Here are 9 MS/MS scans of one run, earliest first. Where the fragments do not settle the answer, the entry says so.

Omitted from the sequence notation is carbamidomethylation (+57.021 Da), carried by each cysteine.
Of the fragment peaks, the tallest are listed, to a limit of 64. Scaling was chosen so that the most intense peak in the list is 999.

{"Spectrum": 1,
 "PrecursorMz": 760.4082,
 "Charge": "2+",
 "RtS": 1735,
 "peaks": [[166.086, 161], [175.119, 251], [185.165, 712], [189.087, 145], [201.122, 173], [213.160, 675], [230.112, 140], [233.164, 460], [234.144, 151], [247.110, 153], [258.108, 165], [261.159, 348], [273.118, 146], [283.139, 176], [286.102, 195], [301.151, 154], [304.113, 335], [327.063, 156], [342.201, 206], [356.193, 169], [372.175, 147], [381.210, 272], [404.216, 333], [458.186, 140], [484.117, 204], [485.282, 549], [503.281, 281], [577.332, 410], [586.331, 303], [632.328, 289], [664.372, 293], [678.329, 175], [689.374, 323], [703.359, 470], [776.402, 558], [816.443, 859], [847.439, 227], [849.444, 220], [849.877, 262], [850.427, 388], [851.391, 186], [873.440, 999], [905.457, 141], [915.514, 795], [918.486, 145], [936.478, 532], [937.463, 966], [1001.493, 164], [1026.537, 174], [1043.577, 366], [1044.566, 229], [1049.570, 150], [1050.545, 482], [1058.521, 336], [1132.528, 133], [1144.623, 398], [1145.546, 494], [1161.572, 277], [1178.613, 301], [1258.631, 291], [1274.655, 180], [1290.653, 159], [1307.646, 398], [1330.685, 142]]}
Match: VLEQLSGQ(+0.98)SPVFSK
Confidence: 0.95
Elemental formula: C68H110N16O23
Ion assignments: {"y9": 937.46, "a2": 185.17, "b2": 213.16, "y10": 1050.55, "y5": 577.33, "y12": 1307.65, "y8": 850.43, "y11": 1178.61, "y6": 664.37, "y11-NH3": 1161.57, "y3": 381.21, "b3": 342.20, "y2": 234.14}

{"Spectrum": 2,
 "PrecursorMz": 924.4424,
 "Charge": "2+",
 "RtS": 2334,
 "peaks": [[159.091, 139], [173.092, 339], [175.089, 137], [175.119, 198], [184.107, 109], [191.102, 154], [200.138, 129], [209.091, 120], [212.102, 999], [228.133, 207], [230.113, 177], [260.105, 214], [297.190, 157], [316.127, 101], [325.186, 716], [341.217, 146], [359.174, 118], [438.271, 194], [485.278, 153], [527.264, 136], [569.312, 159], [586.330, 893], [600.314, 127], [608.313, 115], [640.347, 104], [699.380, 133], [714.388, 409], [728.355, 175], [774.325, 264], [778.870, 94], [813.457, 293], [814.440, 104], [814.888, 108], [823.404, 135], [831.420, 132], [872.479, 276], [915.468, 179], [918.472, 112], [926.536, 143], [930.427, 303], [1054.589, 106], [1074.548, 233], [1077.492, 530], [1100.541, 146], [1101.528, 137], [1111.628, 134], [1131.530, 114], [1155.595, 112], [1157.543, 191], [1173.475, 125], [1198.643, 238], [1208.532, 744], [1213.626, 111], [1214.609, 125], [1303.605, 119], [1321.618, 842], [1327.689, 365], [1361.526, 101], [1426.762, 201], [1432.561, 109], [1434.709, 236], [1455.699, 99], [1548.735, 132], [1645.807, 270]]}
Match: AMPNILMFRPADGNETA
Confidence: 0.99
Elemental formula: C79H126N22O25S2
Ion assignments: {"y12": 1321.62, "y11": 1208.53, "int PNI": 325.19, "y10": 1077.49, "y2-H2O": 173.09, "y9": 930.43, "y15": 1645.81, "y8": 774.33, "y13": 1434.71, "b9": 1074.55, "int PNIL": 438.27, "int PNILM": 569.31, "y2": 191.10, "int NIL": 341.22, "a2": 175.09, "b5": 527.26, "y15 2+": 823.40, "y14": 1548.74, "y12-H2O": 1303.61, "y15-NH3 2+": 814.89, "b6": 640.35}

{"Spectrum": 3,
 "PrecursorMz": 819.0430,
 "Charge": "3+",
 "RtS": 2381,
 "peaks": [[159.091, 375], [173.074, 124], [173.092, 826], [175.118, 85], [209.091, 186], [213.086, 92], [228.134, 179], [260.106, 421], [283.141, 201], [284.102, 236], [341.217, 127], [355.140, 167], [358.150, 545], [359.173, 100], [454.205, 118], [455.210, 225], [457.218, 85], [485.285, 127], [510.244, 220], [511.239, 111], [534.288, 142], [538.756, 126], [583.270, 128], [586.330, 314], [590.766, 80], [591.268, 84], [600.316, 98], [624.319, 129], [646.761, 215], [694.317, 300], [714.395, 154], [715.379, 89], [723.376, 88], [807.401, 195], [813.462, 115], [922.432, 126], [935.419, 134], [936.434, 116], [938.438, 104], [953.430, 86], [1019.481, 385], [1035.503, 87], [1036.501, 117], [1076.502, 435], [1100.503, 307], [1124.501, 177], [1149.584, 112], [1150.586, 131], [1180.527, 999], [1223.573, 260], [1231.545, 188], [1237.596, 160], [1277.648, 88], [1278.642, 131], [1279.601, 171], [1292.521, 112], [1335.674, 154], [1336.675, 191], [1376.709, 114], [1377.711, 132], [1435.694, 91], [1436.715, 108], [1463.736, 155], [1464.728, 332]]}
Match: KFGGDTPYSFMFGPDICGTQTK selected as M+1
Confidence: 0.90
Elemental formula: C110H160N26O34S2
Ion assignments: {"y10": 1076.50, "y9": 1019.48, "b10": 1100.50, "y6": 694.32, "y11": 1223.57, "y9 2+": 510.24, "y7": 807.40, "b11": 1231.55, "y5": 534.29, "b9-H2O": 935.42, "y8": 922.43, "y10 2+": 538.76, "b9": 953.43}

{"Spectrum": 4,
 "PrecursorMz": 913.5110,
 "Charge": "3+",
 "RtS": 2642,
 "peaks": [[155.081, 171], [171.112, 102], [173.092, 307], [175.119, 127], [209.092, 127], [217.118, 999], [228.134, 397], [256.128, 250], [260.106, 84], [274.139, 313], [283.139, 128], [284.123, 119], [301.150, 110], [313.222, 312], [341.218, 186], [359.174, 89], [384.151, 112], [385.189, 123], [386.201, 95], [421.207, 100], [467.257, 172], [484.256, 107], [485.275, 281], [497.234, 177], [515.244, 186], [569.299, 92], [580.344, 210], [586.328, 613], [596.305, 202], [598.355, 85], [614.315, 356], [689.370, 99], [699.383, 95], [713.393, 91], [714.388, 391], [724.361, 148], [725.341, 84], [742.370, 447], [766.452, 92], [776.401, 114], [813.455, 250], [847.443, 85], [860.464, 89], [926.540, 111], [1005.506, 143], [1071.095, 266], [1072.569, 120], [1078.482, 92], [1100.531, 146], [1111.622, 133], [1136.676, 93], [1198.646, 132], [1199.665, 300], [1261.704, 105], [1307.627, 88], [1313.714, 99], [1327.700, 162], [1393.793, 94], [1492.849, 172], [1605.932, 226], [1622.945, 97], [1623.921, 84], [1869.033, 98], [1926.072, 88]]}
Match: IGGIGTVPVGRVETGVLKPGMVVTFGPT
Confidence: 0.90
Elemental formula: C124H208N32O35S
Ion assignments: {"y2": 217.12, "b3": 228.13, "y3": 274.14, "a4": 313.22, "y24 2+": 1199.67, "y21 2+": 1071.10, "y3-H2O": 256.13, "b17": 1605.93, "b7-H2O": 580.34, "b4": 341.22, "b16": 1492.85, "y10": 1005.51, "y22-H2O 2+": 1111.62, "int PGMV": 385.19, "int PGMVV": 484.26, "b26 2+": 1261.70, "b2": 171.11, "y4": 421.21, "b7": 598.36}

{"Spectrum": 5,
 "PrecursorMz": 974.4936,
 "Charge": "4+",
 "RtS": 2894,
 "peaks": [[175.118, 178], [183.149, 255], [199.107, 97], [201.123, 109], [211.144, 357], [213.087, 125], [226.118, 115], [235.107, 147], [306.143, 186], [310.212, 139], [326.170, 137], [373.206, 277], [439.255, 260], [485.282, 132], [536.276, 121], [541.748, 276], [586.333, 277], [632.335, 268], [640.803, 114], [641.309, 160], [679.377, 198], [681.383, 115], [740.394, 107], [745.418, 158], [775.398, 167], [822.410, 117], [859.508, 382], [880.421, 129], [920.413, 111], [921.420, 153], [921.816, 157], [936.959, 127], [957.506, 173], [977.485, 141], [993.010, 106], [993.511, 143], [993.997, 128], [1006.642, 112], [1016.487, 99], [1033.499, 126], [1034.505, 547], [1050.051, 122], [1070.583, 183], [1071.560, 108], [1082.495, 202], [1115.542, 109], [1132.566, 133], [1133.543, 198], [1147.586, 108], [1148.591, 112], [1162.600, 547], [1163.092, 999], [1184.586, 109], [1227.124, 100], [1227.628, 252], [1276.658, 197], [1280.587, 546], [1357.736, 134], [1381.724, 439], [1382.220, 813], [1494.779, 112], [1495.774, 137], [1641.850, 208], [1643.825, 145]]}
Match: YAAISQDNGLVPIVEPEILLDGEHNIDRTFEVAQK selected as M+1
Confidence: 0.30
Next best: YAAISQDNGLVPIVEPEILLDGEHNIDRTFEVAQ(+0.98)K (confidence 0.10); YAAISQDNGLVPIVEPEILLDGEHN(+0.98)IDRTFEVAQK (confidence 0.05)
Ion assignments (top candidate): {"y20 2+ isotope": 1163.09, "y24 2+ isotope": 1382.22, "y20 2+": 1162.60, "b10 isotope": 1034.51, "y24 2+": 1381.72, "int PIVE": 439.26, "y21 2+ isotope": 1227.63, "y22 2+": 1276.66, "b3": 306.14, "y20 3+": 775.40, "b9 isotope": 921.42, "b2": 235.11, "y14": 1643.83, "y17 2+ isotope": 993.51, "int LVP": 310.21, "int VEP": 326.17, "b11": 1132.57, "b10": 1033.50, "y14 2+": 822.41, "int PEILLD": 681.38, "b9": 920.41, "b11-NH3": 1115.54, "y17 2+": 993.01, "y21 2+": 1227.12}

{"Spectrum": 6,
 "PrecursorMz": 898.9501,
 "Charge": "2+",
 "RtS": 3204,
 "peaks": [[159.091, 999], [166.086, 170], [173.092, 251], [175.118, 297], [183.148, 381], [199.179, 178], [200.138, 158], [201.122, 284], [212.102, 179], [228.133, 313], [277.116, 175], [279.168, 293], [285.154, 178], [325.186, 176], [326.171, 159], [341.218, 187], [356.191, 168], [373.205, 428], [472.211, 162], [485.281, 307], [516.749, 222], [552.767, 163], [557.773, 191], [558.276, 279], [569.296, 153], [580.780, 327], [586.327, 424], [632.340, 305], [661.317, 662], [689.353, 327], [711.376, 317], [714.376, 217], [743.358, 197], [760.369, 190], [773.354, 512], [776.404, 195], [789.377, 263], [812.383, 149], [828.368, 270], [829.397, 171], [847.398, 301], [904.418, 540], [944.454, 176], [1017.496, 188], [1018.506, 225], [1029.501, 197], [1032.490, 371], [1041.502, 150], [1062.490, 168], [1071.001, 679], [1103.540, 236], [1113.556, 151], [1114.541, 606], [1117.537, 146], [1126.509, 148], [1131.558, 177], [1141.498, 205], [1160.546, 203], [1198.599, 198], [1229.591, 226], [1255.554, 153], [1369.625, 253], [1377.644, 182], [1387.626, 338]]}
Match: WFAGNLASGGAAGASSLLF
Confidence: 0.99
Elemental formula: C83H121N21O24
Ion assignments: {"imm W": 159.09, "b9": 904.42, "b11": 1032.49, "b16-H2O": 1387.63, "b6": 689.35, "b8": 847.40, "y2": 279.17, "b12": 1103.54, "b13": 1160.55, "b7-NH3": 743.36, "b7": 760.37, "int GNL": 285.15, "b8-H2O": 829.40, "y1": 166.09, "int AGNL": 356.19}

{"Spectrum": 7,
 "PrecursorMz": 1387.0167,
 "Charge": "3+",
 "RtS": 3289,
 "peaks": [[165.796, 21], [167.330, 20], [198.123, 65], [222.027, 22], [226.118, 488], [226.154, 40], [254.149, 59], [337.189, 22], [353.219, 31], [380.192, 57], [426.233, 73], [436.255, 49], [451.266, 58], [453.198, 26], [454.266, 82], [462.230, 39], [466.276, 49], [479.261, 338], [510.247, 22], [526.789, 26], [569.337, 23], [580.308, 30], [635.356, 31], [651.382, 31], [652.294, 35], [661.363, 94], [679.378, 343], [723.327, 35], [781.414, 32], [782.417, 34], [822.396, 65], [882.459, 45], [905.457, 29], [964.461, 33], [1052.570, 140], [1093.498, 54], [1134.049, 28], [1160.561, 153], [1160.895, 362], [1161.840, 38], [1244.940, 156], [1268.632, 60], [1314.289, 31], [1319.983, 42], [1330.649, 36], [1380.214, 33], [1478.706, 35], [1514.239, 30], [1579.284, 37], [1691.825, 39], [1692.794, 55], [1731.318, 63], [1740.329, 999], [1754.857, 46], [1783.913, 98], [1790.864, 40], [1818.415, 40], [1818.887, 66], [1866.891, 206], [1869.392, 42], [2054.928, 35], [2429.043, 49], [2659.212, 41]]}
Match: VTPQPGVPPEEAGAAVAAESSTGIWTTVWTDGLTSLDRYK selected as M+1
Confidence: 0.90
Elemental formula: C185H285N47O62
Ion assignments: {"y33 2+": 1740.33, "int PQ": 226.12, "b7": 679.38, "int PQPGV": 479.26, "y36 2+": 1866.89, "y9": 1052.57, "b7-H2O": 661.36, "b4": 426.23, "int PQ-CO": 198.12, "y33-H2O 2+": 1731.32, "y11": 1268.63, "int PGV": 254.15, "int PQPG": 380.19, "y3": 466.28, "b19-NH3": 1754.86, "y7": 882.46, "y38 3+": 1319.98, "y35 2+": 1818.42, "y32 2+": 1691.83, "b14": 1330.65, "y6 isotope": 782.42, "y6": 781.41, "a7": 651.38, "y29 2+": 1514.24, "b6": 580.31, "int PPEE": 453.20, "y9 2+": 526.79}

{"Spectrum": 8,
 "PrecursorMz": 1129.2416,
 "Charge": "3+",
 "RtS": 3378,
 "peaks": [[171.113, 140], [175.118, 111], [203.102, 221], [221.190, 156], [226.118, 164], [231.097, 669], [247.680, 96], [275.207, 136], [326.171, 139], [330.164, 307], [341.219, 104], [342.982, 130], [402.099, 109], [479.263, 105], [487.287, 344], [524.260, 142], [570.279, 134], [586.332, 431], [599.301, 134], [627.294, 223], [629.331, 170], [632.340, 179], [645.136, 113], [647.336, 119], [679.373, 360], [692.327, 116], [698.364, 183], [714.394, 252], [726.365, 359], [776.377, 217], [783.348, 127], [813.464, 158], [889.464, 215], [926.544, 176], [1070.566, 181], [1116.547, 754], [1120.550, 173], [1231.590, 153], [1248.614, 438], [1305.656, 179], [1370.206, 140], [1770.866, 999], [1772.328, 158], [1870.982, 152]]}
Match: TEVFGLEIPTELEGVPSEILDPMNTWPDKK selected as M+1
Confidence: 0.90
Elemental formula: C153H238N34O50S
Ion assignments: {"y15": 1770.87, "y9": 1116.55, "b2": 231.10, "y22 2+": 1248.61, "y4": 487.29, "b3": 330.16, "int PTELEG": 627.29, "a2": 203.10, "b7": 776.38, "b8": 889.46, "b6-H2O": 629.33, "int GL": 171.11, "int LDP": 326.17, "y2": 275.21, "int PTELE": 570.28, "b6": 647.34}

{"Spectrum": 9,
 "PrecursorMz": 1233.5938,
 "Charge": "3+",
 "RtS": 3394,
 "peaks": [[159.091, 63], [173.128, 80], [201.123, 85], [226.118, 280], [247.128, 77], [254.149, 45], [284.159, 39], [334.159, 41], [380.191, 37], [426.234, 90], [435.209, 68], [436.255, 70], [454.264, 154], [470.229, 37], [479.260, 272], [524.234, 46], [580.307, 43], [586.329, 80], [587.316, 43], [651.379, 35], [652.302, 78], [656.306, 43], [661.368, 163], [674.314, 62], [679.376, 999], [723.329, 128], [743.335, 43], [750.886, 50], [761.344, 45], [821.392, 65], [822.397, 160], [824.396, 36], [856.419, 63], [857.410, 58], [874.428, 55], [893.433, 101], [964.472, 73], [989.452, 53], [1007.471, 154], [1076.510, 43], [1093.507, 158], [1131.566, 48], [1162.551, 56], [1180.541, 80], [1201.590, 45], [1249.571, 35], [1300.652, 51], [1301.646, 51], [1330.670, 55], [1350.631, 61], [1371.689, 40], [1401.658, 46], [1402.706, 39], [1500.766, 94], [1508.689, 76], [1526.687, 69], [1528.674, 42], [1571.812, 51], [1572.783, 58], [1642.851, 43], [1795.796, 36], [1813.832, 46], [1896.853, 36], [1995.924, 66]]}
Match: VTPQPGVPPEEAGAAVAAESSTGTWTTVWTDGLTSLD
Confidence: 0.90
Elemental formula: C162H248N40O59
Ion assignments: {"b7": 679.38, "int PQ": 226.12, "int PQPGV": 479.26, "b7-H2O": 661.37, "y9": 1007.47, "b16": 1500.77, "b4": 426.23, "b2": 201.12, "a2": 173.13, "y2": 247.13, "y4": 435.21, "y8": 821.39, "imm W": 159.09, "b14": 1330.67, "y9-H2O": 989.45, "b17": 1571.81, "b11": 1131.57, "int PPEEA": 524.23, "int PGV": 254.15, "b18": 1642.85, "b6": 580.31, "y3": 334.16, "int PQPG": 380.19, "a7": 651.38}

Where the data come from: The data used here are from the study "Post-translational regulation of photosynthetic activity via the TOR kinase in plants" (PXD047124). Biological source: Nicotiana benthamiana. The sample: material: leaf; treatment: AZD-8055 (TOR inhibitor); dose: 10 µM. Digested with trypsin. Instrument used: Q Exactive. Fragmentation used: HCD.